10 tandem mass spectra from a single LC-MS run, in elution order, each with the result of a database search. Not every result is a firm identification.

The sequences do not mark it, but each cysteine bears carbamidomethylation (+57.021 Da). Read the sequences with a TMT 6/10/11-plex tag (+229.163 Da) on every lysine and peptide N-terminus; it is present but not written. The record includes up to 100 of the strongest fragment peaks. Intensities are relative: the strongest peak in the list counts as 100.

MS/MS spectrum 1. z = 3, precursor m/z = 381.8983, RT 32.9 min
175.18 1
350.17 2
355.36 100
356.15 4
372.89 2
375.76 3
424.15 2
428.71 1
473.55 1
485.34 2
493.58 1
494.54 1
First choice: RPGSAASLR
Confidence: 0.70
Fragment assignments: b5^2+ = 350.17, b8^2+ = 485.34

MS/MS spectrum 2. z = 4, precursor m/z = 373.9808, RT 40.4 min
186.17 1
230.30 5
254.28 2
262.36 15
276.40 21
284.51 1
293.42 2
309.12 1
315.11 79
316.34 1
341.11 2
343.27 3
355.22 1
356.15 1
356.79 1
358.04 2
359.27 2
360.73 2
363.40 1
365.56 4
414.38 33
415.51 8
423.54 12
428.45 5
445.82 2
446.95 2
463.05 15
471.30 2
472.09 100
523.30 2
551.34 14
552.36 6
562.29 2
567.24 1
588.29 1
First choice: IAHPTRPDK
Confidence: 0.75
Fragment assignments: y5^2+ = 423.54, y6^2+ = 472.09, y7^3+ = 360.73, b1 = 343.27, b2 = 414.38, b3 = 551.34, b3^2+ = 276.40, y6-H2O^2+ = 463.05, y6^3+ or a1 = 315.11, b2 iso1 = 415.51, b3 iso1 = 552.36

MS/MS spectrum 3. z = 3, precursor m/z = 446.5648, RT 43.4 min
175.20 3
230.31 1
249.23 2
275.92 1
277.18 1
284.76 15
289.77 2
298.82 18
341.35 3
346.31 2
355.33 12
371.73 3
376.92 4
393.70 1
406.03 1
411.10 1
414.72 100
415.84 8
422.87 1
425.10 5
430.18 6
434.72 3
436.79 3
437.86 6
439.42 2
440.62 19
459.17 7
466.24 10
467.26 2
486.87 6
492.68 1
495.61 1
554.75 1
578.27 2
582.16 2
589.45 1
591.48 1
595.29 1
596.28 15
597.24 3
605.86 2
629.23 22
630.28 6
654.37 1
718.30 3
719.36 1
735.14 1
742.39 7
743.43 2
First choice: NDHLYYQR
Confidence: 0.80
Fragment assignments: y1 = 175.20, y3 = 466.24, y4 = 629.23, y5 = 742.39, y5^2+ = 371.73, b2 = 459.17, b3 = 596.28, b3^2+ = 298.82, b4^2+ = 355.33, b5^2+ = 436.79, b3-H2O = 578.27, y3 iso1 = 467.26, b3 iso1 = 597.24, y4 iso1 = 630.28, y5 iso1 = 743.43

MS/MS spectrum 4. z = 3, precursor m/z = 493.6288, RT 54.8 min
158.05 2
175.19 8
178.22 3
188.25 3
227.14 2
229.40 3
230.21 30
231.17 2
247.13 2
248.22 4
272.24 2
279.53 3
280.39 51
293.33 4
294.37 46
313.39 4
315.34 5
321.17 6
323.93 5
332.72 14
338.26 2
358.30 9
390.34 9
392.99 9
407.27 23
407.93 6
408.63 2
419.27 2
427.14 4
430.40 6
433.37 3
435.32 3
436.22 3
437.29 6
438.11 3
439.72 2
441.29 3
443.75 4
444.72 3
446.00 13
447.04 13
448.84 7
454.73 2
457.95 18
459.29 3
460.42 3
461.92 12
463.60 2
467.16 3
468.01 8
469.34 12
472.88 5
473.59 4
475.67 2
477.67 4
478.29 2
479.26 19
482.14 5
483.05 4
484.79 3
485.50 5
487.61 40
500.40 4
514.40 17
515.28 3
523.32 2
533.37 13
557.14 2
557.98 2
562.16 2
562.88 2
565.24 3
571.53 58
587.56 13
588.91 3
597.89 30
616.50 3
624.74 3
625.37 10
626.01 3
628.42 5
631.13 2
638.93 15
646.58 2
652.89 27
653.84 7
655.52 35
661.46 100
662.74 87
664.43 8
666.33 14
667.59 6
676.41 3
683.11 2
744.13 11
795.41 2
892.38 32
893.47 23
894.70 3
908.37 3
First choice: no reliable match

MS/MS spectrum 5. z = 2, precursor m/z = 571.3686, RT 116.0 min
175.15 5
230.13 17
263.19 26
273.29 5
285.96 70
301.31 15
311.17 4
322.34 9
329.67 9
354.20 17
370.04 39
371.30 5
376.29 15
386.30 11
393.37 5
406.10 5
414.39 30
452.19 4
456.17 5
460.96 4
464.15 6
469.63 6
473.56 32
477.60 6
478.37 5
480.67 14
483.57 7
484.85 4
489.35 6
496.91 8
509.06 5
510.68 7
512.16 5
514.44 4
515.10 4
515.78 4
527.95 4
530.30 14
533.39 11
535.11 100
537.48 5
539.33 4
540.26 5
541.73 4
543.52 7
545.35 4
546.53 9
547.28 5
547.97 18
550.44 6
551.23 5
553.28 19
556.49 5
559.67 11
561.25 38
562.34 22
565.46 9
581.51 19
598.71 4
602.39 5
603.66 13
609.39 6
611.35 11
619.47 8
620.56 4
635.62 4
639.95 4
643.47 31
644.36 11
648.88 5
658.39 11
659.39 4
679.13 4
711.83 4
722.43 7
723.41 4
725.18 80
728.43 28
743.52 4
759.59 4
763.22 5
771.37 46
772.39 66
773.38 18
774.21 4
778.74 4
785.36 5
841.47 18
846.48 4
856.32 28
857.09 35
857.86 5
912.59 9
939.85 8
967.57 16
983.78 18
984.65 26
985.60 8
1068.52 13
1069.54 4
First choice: AIFPLPVR
Confidence: 0.80
Fragment assignments: y1 = 175.15, y3 = 371.30, y5 = 581.51, y6 = 728.43, y7 = 841.47, b1 = 301.31, b2 = 414.39, b3 = 561.25, b4 = 658.39, b5 = 771.37, b7 = 967.57, y3-NH3 = 354.20, a1 = 273.29, a2 = 386.30, a3 = 533.39, b4 iso1 = 659.39

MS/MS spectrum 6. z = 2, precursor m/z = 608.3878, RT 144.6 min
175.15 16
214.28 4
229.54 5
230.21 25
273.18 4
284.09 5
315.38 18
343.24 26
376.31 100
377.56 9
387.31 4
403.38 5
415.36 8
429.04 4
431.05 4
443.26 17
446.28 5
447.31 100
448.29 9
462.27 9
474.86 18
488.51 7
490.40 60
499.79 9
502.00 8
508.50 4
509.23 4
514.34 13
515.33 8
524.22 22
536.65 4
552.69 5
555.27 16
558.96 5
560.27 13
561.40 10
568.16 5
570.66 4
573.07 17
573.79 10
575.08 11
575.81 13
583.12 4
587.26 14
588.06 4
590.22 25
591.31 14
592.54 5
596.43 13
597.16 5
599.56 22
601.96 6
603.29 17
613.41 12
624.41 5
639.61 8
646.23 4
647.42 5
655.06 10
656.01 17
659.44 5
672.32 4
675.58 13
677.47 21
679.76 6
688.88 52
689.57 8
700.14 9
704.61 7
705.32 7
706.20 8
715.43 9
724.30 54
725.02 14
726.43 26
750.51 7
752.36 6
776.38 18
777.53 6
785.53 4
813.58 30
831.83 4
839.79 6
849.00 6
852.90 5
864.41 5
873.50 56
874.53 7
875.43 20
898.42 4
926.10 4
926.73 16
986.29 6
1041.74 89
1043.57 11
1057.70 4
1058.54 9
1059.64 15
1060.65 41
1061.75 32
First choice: LFLPLLDR
Confidence: 0.90
Precursor mass error: +1.7 ppm
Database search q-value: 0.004
Order taken from the database: P4-L5
Fragment assignments: y1 = 175.15, y5 = 613.41, y6 = 726.43, y7 = 873.50, b1 = 343.24, b2 = 490.40, b3 = 603.29, b5 = 813.58, b6 = 926.73, b7 = 1041.74, y2-NH3 = 273.18, a2 = 462.27, a5 = 785.53, prec-H2O^2+ = 599.56, y7 iso1 = 874.53

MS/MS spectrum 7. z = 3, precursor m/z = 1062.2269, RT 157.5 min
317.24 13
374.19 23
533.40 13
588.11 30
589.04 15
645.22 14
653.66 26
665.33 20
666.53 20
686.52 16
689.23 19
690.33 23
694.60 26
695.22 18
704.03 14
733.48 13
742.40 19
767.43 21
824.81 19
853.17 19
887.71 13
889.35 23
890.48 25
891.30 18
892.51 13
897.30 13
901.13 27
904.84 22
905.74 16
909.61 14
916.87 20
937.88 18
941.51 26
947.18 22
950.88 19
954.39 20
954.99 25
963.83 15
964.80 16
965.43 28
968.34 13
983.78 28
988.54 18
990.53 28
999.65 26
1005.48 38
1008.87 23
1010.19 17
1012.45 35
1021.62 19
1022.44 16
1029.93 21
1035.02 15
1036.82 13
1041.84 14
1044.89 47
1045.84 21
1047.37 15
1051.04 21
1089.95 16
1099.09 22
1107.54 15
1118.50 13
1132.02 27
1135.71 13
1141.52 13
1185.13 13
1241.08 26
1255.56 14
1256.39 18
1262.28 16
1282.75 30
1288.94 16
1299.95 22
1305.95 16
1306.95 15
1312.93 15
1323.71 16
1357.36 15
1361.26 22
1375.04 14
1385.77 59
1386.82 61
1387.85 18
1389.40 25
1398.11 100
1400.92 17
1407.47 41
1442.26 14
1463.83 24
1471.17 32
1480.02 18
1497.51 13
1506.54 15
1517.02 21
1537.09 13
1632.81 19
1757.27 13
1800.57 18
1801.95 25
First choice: TTTTVASITSLTFDMPTQAVAETTLGAAR
Confidence: 0.85
Precursor mass error: +1.7 ppm
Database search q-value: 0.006
Order taken from the database: T1-T3, T4-V5, A6-M15, P16-T17, Q18-A19, A21-E22, T23-L25, A27-R29
Fragment assignments: y3 = 317.24, y4 = 374.19, y7 = 689.23, y9 = 889.35, y10 = 988.54, y14 = 1385.77, b3 = 533.40, b5 = 733.48, b17^2+ = 999.65, b19^2+ = 1099.09, y14 iso1 = 1386.82

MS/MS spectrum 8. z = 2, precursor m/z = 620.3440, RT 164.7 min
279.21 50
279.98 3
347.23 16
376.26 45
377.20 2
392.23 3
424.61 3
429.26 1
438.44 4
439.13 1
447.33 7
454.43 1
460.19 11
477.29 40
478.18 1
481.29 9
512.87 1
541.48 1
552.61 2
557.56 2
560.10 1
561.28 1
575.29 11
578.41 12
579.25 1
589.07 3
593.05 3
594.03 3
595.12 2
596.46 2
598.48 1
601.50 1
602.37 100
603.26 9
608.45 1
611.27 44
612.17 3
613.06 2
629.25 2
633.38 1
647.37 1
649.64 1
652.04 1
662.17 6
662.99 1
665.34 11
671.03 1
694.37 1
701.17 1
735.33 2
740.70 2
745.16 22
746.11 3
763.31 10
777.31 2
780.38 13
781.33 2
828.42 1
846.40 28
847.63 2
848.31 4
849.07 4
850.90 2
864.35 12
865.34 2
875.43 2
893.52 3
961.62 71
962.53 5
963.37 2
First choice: no reliable match

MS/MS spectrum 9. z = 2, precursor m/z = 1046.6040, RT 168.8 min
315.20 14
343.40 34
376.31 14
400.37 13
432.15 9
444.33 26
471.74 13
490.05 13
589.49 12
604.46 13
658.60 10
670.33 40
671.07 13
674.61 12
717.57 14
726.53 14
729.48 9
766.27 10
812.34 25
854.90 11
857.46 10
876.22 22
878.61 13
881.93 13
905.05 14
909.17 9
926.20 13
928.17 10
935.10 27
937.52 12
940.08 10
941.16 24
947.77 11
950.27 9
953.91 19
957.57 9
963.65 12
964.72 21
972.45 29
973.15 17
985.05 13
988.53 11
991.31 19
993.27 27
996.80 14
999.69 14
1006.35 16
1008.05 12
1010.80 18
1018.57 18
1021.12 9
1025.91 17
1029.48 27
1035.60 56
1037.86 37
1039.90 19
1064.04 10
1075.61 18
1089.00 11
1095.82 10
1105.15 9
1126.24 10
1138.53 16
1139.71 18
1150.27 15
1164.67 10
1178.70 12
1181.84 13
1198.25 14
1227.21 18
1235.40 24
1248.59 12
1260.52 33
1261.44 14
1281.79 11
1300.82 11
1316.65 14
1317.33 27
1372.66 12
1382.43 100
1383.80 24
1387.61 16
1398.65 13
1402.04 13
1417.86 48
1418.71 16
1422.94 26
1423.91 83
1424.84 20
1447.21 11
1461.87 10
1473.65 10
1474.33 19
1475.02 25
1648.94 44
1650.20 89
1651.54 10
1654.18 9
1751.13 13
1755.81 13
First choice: none found

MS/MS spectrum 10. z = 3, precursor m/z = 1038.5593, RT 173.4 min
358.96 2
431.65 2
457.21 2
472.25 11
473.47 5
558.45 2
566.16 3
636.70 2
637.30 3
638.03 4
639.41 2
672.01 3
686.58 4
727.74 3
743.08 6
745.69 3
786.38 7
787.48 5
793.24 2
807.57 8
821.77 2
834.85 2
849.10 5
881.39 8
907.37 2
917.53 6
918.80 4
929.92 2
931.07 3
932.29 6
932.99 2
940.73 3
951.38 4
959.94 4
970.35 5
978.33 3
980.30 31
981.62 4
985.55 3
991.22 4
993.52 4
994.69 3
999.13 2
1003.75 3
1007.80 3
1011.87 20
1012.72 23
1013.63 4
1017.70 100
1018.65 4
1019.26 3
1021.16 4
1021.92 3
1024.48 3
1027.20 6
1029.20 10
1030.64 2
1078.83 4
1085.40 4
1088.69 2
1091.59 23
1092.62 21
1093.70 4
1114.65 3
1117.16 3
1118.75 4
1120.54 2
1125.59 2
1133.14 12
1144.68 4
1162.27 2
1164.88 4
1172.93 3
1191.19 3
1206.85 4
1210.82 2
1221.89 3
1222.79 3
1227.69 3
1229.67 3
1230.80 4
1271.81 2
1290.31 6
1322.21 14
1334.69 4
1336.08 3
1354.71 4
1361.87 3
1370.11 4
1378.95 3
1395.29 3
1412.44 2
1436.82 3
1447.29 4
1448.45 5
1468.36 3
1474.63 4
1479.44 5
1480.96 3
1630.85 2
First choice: SAGLLDKEVLEM(+15.99)FDPLFFDISPR
Confidence: 0.98
Precursor mass error: +0.0 ppm
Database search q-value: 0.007
Order taken from the database: S1-L4, L5-D6, K7-E11, M12-D14, P15-L16, F17-D19, I20-R23
Fragment assignments: y4 = 472.25, y7 = 881.39, y9 = 1091.59, b4 = 558.45, b6 = 786.38, b11^2+ = 807.57, b14^2+ = 1011.87, b16^2+ = 1117.16, b6 iso1 = 787.48

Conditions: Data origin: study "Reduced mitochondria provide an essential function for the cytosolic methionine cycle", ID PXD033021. Sample origin: Paratrimastix pyriformis. Experimental condition: material: cells; tmt channels: differential centrifugation subcellular fractions (LOPIT). Digestion: trypsin. The instrument in this experiment was Orbitrap Fusion; ions were fragmented by CID. Fragment m/z values are accurate only to about 0.5.